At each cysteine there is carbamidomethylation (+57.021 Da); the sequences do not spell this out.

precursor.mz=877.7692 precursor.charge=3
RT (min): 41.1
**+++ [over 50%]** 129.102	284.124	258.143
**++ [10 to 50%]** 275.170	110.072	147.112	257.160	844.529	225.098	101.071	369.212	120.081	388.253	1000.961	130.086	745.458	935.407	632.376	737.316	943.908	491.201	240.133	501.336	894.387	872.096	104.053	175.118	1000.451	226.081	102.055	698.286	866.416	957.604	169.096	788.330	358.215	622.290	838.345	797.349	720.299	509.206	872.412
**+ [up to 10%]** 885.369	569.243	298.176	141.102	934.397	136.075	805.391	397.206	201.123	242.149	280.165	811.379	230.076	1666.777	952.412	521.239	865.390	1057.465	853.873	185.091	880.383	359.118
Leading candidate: ENQHLDSQKMDM(ox)SNIVLMLIQK
Confidence: low, 60%
Other candidates: ENQHLDSQKM(ox)DMSNIVLMLIQK [low, 40%]
Same sequence; the site is what is uncertain.
Protein: A-kinase anchor protein 4 (AKAP4, Q5JQC9) | Location: 615-636 | Organism: Homo sapiens
Fragment ions (top candidate):
101.07 → Imm-Q
102.06 → a1
104.05 → Imm-M
110.07 → Imm-H
129.10 → y1-H2O
130.09 → y1-NH3
147.11 → y1
226.08 → b2-H2O
242.15 → internal IQ
257.16 → y2-H2O
258.14 → y2-NH3
275.17 → y2
358.22 → internal LML
388.25 → y3
491.20 → b4-H2O
501.34 → y4
509.21 → b4
622.29 → b5
632.38 → y5
720.30 → b6-NH3
737.32 → b6
745.46 → y6
844.53 → y7
872.10 → precursor-NH3+++
885.37 → b15-H2O++
894.39 → b15++
934.40 → b8-H2O
935.41 → b16-NH3++
943.91 → b16++
952.41 → b8
957.60 → y8
1000.45 → b17++
1000.96 → b17++ isotope
1057.47 → b18-NH3++

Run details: Source organism: Homo sapiens. Recorded for this sample: material: ejaculated spermatozoa. Digestion: trypsin. The technique used to fragment the peptides was HCD.